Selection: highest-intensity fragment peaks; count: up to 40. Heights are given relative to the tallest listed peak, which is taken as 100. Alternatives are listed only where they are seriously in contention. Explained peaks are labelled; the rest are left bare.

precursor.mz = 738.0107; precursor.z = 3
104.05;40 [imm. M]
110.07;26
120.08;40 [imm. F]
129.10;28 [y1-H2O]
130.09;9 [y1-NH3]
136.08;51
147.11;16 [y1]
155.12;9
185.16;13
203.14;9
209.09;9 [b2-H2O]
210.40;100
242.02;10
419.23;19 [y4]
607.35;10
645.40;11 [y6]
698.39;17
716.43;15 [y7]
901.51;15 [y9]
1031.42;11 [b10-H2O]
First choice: EPGANMFTNSMMNAALINASK
Estimated confidence: probable, 90%
Chemical formula: C92H150N26O31S3 | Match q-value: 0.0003 | Protein match: NADPH-dependent reductase BacG (bacG, P39644)

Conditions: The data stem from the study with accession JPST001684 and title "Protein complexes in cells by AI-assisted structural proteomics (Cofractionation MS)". The sample is from Bacillus subtilis subsp. subtilis str. 168. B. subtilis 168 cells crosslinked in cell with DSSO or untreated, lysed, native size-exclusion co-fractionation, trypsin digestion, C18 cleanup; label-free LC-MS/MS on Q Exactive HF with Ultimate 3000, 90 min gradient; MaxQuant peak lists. Sample conditions: strain: 168. Cleaved with trypsin.